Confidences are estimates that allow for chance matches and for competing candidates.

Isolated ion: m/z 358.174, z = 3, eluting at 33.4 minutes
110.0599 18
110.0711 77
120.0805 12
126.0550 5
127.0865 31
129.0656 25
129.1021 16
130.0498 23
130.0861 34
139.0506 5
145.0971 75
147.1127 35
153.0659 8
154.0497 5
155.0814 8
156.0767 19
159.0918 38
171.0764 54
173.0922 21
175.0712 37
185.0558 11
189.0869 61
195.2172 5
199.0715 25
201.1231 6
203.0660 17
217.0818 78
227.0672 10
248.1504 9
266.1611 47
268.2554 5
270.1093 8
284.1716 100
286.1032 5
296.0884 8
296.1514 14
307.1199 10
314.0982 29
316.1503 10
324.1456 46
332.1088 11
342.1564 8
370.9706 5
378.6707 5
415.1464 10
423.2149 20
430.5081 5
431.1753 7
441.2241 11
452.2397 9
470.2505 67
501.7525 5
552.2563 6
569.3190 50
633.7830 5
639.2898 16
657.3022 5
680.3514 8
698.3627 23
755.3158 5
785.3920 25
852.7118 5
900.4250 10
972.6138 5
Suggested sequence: ATDSEVWHK (very strong)
Protein: Titin (TTN, Q8WZ42) | Taxon: Homo sapiens | Measured neutral mass: 1071.500 Da | Residues the ladder does not order: A1-T2
Assignments:
mz,ion
284.1716,y2
217.0818,internal-TD
110.0711,immonium H
145.0971,a2
470.2505,y3
189.0869,internal-TD-CO
569.3190,y4
266.1611,y2-H2O
324.1456,internal-WH
159.0918,immonium W
175.0712,internal-DS-CO
147.1127,y1
130.0861,y1-NH3
314.0982,internal-DSE-H2O
199.0715,internal-TD-H2O
785.3920,y6
698.3627,y5
173.0922,b2
423.2149,internal-VWH
203.0660,internal-DS
129.1021,y1-H2O
296.1514,internal-WH-CO
332.1088,internal-DSE
185.0558,internal-DS-H2O
900.4250,y7
316.1503,internal-SEV
452.2397,y3-H2O
155.0814,b2-H2O
270.1093,b3-H2O
680.3514,y5-H2O
431.1753,internal-DSEV
552.2563,internal-EVWH

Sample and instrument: The sample is from Homo sapiens. The digesting enzyme was trypsin. The technique used to fragment the peptides was HCD.